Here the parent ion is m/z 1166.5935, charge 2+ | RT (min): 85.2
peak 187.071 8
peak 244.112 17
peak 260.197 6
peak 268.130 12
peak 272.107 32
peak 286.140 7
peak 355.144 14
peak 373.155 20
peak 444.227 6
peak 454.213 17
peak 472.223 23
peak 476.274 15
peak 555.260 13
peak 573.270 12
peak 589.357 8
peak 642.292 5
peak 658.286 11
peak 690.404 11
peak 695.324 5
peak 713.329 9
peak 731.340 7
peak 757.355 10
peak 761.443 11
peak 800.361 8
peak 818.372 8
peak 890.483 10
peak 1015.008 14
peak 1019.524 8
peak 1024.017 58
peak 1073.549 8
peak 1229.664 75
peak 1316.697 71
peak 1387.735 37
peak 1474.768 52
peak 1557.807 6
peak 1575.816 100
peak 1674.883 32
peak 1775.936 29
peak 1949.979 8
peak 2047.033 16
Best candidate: GEVPC[Propionamide]TVTSASPLEEATLSELK
Probability: 90%
Modified residues: propionamide on C5
Chemical formula: C99H166N24O38S
Precursor mass error: +9.0 ppm
Intensity explained: 91%
Bonds covered: 17 of 21
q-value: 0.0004
Protein's organism: Homo sapiens
Measured neutral mass: 2331.172 Da
Fragment matches:
y2 260.197
y4 476.274
y5 589.357
y6 690.404
y7 761.443
y8 890.483
y9 1019.524
y11 1229.664
y12 1316.697
y13 1387.735
y14 1474.768
y15 1575.816
y16 1674.883
y17 1775.936
y18 1949.979
y19 2047.033
y19^2 1024.017
y20^2 1073.549
b2 187.071
b3 286.140
b6 658.286
b7 757.355
y15-H2O 1557.807
y19-H2O^2 1015.008
b3-H2O 268.130
internal PC[Propionamide]-CO 244.112
internal PC[Propionamide] 272.107
internal PC[Propionamide]T-H2O 355.144
internal PC[Propionamide]T 373.155
internal VPC[Propionamide]T 472.223
internal PC[Propionamide]TVT 573.270

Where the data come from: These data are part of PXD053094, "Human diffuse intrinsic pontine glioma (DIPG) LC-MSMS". Species of origin: Homo sapiens. Sample details: material: anti-Flag immunoprecipitate from whole-cell lysate; extract: Flag affinity pull-down, SDS-PAGE gel bands. The proteins had been digested by trypsin. Spectra were acquired by HCD fragmentation; the instrument was Q Exactive HF.